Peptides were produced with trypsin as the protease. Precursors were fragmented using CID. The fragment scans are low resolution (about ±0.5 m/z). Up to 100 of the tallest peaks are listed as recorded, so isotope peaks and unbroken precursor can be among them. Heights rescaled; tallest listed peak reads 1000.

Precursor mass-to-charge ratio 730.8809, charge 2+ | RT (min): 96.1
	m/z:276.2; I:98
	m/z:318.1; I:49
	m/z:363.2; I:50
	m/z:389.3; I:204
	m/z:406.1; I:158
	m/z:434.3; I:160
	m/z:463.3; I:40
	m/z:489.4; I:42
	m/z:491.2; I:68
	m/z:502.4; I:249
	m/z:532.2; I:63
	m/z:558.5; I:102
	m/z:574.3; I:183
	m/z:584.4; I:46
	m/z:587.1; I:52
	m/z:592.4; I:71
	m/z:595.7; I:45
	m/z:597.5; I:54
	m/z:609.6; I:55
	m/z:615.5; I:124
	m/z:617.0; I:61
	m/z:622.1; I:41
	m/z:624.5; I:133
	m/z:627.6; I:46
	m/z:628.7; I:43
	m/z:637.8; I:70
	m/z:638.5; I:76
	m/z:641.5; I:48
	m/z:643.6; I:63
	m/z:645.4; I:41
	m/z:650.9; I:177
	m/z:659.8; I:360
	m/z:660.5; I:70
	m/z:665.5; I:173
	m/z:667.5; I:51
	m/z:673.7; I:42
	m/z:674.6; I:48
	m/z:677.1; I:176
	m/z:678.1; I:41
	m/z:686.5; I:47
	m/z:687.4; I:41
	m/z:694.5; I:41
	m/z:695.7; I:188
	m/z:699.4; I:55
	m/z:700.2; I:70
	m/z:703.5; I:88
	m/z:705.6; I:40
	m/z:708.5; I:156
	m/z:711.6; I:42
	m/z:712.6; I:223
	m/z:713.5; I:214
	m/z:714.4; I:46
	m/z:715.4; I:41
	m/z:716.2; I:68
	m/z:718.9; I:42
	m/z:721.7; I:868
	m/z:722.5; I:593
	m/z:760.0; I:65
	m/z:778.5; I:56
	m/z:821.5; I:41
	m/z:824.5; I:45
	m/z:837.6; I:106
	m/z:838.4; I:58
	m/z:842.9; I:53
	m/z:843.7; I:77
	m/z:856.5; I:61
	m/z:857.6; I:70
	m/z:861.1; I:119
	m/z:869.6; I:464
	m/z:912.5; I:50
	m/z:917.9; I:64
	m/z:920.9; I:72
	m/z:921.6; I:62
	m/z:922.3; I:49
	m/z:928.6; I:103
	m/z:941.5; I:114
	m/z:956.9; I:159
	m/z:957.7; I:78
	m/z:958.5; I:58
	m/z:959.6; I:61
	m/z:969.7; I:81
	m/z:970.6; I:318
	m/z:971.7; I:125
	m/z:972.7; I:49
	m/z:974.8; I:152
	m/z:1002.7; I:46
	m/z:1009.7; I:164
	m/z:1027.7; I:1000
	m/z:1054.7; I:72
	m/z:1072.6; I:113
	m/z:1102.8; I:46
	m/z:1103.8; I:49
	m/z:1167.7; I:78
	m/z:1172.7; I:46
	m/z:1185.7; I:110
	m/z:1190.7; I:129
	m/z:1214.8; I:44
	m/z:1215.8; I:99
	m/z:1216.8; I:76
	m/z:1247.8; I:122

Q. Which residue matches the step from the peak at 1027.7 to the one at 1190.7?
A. The gap is 163.0, which matches tyrosine (Y), residue mass 163.1.

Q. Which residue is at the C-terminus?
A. R (arginine).

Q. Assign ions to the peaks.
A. 276.2 y2+, 389.3 y3+, 434.3 b5+, 463.3 a6+, 491.2 b6+, 502.4 y4+, 574.3 b7-H2O+, 592.4 b7+, 615.5 y11-H2O++, 624.5 y11++, 650.9 y12-H2O++, 659.8 y12++, 665.5 y5+, 695.7 y13++, 721.7 p-H2O++, 778.5 b9-H2O+, 869.6 y7+, 941.5 b10-H2O+, 959.6 b10+, 970.6 y8+, 971.7 y8+ iso1, 1027.7 y9+, 1072.6 b11+, 1167.7 b12-H2O+, 1172.7 y10-H2O+, 1185.7 b12+, 1190.7 y10+, 1247.8 y11+

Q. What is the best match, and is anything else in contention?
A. AAAGYGTFGYLITR
Estimated probability: 99%

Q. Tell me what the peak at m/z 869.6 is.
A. m/z 869.6 is y7+: the last 7 residues (FGYLITR), charge 1+.

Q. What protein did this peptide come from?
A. Uncharacterized ATPase YjoB (yjoB, O34703), residues 18 to 31.

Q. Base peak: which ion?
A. m/z 1027.7 = y9+; the last 9 residues (GTFGYLITR), charge 1+.